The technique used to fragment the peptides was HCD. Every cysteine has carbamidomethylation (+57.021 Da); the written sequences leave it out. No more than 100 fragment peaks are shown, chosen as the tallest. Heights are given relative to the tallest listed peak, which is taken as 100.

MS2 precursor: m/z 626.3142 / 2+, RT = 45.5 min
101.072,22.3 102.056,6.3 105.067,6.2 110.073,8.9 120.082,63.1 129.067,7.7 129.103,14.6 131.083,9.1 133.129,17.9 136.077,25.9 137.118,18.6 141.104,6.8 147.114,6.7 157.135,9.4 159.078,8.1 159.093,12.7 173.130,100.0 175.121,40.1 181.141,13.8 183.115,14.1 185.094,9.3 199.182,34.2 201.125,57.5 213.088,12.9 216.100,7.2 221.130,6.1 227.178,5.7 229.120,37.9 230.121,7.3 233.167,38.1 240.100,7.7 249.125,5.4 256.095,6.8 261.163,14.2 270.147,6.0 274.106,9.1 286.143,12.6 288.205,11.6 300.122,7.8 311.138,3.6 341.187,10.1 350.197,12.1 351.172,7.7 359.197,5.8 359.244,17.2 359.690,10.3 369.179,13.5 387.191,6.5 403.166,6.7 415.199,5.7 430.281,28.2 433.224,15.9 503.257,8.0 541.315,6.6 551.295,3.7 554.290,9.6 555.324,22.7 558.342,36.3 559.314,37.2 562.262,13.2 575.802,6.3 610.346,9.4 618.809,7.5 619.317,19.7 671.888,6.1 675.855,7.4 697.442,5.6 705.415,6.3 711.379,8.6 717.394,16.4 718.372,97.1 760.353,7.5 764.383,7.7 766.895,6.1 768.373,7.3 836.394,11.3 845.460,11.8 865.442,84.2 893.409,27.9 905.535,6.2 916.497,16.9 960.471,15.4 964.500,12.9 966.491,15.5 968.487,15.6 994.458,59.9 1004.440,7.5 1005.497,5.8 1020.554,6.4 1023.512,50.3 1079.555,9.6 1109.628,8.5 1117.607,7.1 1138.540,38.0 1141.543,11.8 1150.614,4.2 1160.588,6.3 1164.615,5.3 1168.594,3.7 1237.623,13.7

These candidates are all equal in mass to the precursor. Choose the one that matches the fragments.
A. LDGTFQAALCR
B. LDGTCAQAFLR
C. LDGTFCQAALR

Best fit: C

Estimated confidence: confident
Peak identities: 175.121 -> y1, 288.205 -> y2, 359.244 -> y3, 430.281 -> y4, 558.342 -> y5, 718.372 -> y6, 359.690 -> y6²⁺, 865.442 -> y7, 433.224 -> y7²⁺, 966.491 -> y8, 1023.512 -> y9, 1138.540 -> y10, 229.120 -> b2, 286.143 -> b3, 387.191 -> b4, 541.315 -> y5-NH3, 351.172 -> y6-NH3²⁺, 1005.497 -> y9-H2O, 503.257 -> y9-H2O²⁺, 369.179 -> b4-H2O, 201.125 -> a2, 359.197 -> a4, 256.095 -> int. DGT-H2O, 274.106 -> int. DGT, 101.072 -> Imm-Q, 120.082 -> Imm-F, 230.121 -> b2 M+1